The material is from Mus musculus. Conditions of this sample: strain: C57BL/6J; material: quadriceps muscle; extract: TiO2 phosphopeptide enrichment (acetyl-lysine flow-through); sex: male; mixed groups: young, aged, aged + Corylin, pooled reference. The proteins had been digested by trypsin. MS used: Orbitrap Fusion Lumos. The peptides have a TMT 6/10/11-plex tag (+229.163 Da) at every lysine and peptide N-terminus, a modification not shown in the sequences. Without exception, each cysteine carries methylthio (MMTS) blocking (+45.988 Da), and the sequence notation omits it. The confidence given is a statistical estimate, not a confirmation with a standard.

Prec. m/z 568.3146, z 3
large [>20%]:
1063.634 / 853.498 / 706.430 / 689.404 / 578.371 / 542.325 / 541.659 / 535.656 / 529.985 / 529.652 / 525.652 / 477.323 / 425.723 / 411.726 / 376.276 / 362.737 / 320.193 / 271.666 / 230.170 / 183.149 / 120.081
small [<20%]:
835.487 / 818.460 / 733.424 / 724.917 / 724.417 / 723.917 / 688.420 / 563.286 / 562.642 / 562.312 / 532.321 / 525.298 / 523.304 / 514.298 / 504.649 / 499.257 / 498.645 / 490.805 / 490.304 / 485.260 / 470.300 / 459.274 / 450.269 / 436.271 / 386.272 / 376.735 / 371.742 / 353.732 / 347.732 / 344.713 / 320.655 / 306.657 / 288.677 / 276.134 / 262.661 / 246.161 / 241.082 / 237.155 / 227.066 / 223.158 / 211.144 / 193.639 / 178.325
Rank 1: RSS(ph)PIFQTTK [probable, 95%]
Molecular formula: C67[13C]8H126N17[15N]2O23P | Precursor mass error: -0.1 ppm | Share of listed intensity explained: 64% | Backbone bonds with an ion: 8 of 9 | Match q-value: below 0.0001 | Organism: Mus musculus | Precursor neutral mass: 1701.922 Da | Residues whose order the peaks leave open: P4-I5
Annotated peaks: 376.276 y1 | 477.323 y2 | 578.371 y3 | 706.430 y4 | 853.498 y5 | 1063.634 y7 | 532.321 y7++ | 386.272 b1 | 193.639 b1++ | 237.155 b2++ | 320.655 b3++ | 425.723 b5++ | 499.257 b6++ | 563.286 b7++ | 688.420 y4-H2O | 689.404 y4-NH3 | 344.713 y4-H2O++ | 835.487 y5-H2O | 542.325 b3-H3PO4 | 271.666 b3-H3PO4++ | 320.193 b4-H3PO4++ | 376.735 b5-H3PO4++ | 450.269 b6-H3PO4++ | 514.298 b7-H3PO4++ | 535.656 precursor-H3PO4+++ | 562.312 precursor-H2O+++ | 562.642 precursor-NH3+++ | 183.149 internal-PI-CO | 211.144 internal-PI | 276.134 internal-FQ | 120.081 imm F | 230.170 tag ion